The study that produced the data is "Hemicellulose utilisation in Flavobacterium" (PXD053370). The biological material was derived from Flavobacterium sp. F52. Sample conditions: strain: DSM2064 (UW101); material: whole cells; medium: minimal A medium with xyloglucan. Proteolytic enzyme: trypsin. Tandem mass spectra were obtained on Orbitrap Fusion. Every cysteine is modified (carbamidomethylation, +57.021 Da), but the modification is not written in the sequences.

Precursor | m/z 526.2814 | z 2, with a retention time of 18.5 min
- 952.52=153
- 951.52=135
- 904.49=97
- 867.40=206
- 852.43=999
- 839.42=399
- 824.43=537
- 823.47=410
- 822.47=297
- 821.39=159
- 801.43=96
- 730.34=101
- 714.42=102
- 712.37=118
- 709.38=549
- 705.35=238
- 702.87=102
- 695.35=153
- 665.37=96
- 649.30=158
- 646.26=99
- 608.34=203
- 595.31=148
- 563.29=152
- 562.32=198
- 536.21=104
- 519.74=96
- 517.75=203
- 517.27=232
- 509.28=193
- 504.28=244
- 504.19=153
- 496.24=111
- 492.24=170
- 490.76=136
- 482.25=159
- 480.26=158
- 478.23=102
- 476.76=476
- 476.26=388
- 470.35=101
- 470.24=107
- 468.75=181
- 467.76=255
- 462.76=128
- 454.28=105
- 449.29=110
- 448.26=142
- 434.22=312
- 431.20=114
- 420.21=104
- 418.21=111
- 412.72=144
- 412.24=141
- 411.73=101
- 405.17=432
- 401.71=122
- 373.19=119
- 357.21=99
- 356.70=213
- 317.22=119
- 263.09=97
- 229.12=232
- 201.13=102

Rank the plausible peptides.
AKFEQMIGK (prob. 0.99)

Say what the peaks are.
{"852.43": "y7", "405.17": "internal-FEQ", "476.26": "b4", "705.35": "y6", "517.27": "precursor-H2O(2+)", "482.25": "y8-NH3(2+)", "448.26": "y4", "490.76": "y8(2+)", "317.22": "y3", "418.21": "y7-NH3(2+)", "536.21": "internal-FEQM"}

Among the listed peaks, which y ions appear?
y3, y4, y6, y7 and y8.

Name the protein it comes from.
GH3 auxin-responsive promoter (BB050_01584, A0AAC9CYX6, Flavobacterium anhuiense), residues 256 to 264; number of other genes with the same peptide: 2.

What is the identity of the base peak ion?
m/z 852.43 is assigned as y7, that is, the last 7 residues (FEQMIGK), charge 1+.